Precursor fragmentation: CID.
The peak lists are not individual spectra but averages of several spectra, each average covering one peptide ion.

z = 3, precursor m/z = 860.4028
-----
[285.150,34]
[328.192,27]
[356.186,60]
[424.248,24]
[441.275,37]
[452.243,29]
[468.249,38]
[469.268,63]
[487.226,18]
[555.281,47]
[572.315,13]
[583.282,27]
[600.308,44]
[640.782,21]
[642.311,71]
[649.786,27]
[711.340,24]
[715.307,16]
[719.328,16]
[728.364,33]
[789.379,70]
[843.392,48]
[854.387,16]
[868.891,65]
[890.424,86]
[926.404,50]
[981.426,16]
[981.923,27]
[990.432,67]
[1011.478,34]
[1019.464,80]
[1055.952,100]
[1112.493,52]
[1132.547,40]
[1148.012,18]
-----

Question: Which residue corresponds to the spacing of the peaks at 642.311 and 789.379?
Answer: Gap: 147.068 | Match: phenylalanine (F) | Residue mass: 147.068

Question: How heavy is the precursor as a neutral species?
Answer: In daltons, 2578.187, from (m/z − 1.00728) × 3.

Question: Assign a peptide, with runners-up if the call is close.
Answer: LGNALMQDPAMSSMLETFSSPSHK (confidence 99%)

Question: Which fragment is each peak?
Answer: 285.150: b3+, 328.192: a4+, 356.186: b4+, 441.275: a5+, 452.243: b5-NH3+, 468.249: y4+, 469.268: b5+, 555.281: y5+, 572.315: a6+, 583.282: b6-NH3+, 600.308: b6+, 642.311: y6+, 711.340: b7-NH3+, 719.328: y13++, 728.364: b7+, 789.379: y7+, 843.392: b8+, 854.387: prec-H2O+++, 868.891: y16++, 890.424: y8+, 926.404: y17++, 981.426: y18-H2O++, 981.923: y18-NH3++, 990.432: y18++, 1011.478: b10+, 1019.464: y9+, 1055.952: y19++, 1112.493: y20++, 1132.547: y10+, 1148.012: y21++

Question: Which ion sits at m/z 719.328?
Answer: Peak at m/z 719.328, assigned y13++: the last 13 residues (SSMLETFSSPSHK), charge 2+.